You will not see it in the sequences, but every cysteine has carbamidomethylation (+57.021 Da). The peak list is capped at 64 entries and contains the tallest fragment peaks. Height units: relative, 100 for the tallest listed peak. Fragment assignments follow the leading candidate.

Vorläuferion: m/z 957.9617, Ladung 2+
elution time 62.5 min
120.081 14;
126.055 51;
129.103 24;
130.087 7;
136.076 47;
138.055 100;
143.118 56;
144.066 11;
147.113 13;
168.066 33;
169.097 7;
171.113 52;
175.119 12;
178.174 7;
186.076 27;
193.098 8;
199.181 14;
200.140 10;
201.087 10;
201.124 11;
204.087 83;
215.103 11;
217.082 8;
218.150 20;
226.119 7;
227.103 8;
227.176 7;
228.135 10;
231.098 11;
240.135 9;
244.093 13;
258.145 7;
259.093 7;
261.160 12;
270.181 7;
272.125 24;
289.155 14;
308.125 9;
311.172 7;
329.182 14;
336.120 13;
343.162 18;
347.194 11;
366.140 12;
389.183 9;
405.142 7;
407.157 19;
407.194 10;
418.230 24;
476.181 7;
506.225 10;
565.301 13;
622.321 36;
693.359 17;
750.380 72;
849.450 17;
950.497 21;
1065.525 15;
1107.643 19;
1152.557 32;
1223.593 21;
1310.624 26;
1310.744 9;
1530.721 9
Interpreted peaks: y1 = 147.113, y2 = 218.150, y3 = 347.194, y4 = 418.230, y5 = 565.301, y6 = 622.321, y7 = 693.359, y8 = 750.380, y9 = 849.450, y10 = 950.497, y11 = 1065.525, y12 = 1152.557, y13 = 1223.593, y14 = 1310.624, y16 = 1530.721, b2 = 171.113, b3 = 270.181, y1-H2O = 129.103, y1-NH3 = 130.087, y2-H2O = 200.140, y2-NH3 = 201.124, y3-H2O = 329.182, a2 = 143.118, internal AQ(deam) = 201.087, internal VN(deam) = 215.103, internal DT = 217.082, internal VGA = 228.135, internal TVG-H2O = 240.135, internal TVG = 258.145, internal VN(deam)G = 272.125, internal GYS = 308.125, internal N(deam)GY = 336.120, Imm-F = 120.081, Imm-Y = 136.076
Best match: AVVN(deam)GYSASDTVGAGFAQ(deam)AK [secure, 98%]
Modifications: deamidation on N4 and deamidation on Q18
Molecular formula: C83H127N21O31
Precursor mass error: +4.3 ppm
Share of listed intensity explained: 55%
Bond coverage: 17 of 19
Protein: Heat shock 70 kDa protein 12A (Hspa12a, Q8K0U4)
Protein positions: 261-280
Protein's organism: Mus musculus
Neutral mass: 1913.909 Da
Stretches of unproven order: A1-V2, G5-Y6

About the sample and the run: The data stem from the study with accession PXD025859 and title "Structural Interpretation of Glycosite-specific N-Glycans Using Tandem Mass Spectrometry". Recorded for this sample: organism: Mus musculus; material: brain; treatment: sialidase. Proteins were proteolysed with trypsin. Instrument and fragmentation method: Orbitrap Fusion Lumos, HCD.